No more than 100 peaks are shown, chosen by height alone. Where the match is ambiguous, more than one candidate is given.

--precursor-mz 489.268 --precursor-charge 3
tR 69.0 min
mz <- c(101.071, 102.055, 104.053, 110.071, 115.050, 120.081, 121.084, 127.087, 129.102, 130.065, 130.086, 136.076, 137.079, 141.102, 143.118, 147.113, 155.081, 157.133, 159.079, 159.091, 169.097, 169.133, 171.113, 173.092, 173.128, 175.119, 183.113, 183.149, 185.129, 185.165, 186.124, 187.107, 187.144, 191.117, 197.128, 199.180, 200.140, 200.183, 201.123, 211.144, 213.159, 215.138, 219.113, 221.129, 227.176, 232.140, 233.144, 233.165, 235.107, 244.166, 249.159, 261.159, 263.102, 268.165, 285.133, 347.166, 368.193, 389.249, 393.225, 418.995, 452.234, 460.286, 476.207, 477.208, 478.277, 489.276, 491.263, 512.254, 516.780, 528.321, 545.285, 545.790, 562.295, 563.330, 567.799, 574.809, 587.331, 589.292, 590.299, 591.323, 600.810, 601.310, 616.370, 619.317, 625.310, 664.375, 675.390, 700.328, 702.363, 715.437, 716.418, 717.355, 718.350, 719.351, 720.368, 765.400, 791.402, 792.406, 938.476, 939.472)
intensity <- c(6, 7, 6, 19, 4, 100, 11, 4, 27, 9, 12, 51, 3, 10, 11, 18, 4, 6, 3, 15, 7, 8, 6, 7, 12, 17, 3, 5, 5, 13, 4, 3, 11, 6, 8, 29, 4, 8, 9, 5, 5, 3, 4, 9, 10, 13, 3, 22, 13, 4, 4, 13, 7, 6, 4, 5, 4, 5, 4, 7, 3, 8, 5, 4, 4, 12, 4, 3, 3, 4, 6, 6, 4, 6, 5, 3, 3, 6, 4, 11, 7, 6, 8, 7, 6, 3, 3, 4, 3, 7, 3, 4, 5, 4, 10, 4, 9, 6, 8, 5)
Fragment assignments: y1 +K 147.113 | y2 +K[GG] 389.249 | y3 +A 460.286 | y4 +M 591.323 | y5 +E 720.368 | y6 +A 791.402 | y7 +F 938.476 | y9 2+ +PV 567.799 | b2 +FI 261.159 | b5 +APV 528.321 | b6 +F 675.390 | y1-H2O 129.102 | y1-NH3 130.086 | y5-H2O 702.363 | a2 233.165 | internal APV 268.165 | imm E 102.055 | imm M 104.053 | imm F 120.081 | imm F M+1 121.084 | y6 M+1 792.406 | y7 M+1 939.472
First choice: FIAPVFAEMAK[GG]K
Assignment confidence: 99%
Modifications: a diglycine remnant of ubiquitin on K11
Formula: C69H108N16O17S
Theoretical neutral mass: 1464.7799 Da
Backbone bonds with an ion: 9 of 11
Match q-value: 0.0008
Protein match: Thioredoxin H5 (TRX5, Q39241)
Protein positions: 44-55
Precursor neutral mass: 1464.782 Da

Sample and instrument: The sample under study is from Arabidopsis thaliana. Protein cleavage by trypsin. The measurements used Q Exactive Plus as the mass spectrometer and HCD for fragmentation.